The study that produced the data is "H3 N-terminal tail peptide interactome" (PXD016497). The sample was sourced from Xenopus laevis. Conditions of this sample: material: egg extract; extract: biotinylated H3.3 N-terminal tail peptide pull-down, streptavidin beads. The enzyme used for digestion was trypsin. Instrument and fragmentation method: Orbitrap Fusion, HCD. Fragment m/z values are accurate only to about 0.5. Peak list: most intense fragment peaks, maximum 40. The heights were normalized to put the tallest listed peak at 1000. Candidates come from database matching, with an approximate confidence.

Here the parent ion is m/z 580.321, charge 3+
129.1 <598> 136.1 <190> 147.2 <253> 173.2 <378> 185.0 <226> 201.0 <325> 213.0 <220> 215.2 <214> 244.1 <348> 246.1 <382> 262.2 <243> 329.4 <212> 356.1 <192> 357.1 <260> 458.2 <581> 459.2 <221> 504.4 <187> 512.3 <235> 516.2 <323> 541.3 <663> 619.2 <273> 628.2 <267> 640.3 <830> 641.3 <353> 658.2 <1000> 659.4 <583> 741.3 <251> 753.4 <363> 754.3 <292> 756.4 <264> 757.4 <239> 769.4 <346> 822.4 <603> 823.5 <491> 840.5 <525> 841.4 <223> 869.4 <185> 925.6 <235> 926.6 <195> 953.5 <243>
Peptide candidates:
- VRLGDVISIQPCPDVK, high
Molecular formula: C76H131N21O23S
Theoretical neutral mass: 1737.9447 Da
Matched intensity: 48%
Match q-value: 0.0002
Residues whose order the peaks leave open: V1-L3, G4-V6, P11-C12, P13-D14
Fragment ions: 147.2 y(1); 246.1 y(2); 458.2 y(4); 658.2 y(6); 185.0 b(3)^2; 640.3 b(6); 753.4 b(7); 840.5 b(8); 953.5 b(9); 822.4 b(8)-H2O; 129.1 y(1)-H2O or b(2)^2; 541.3 b(10)^2 or b(5); 459.2 y(4) 13C; 841.4 b(8) 13C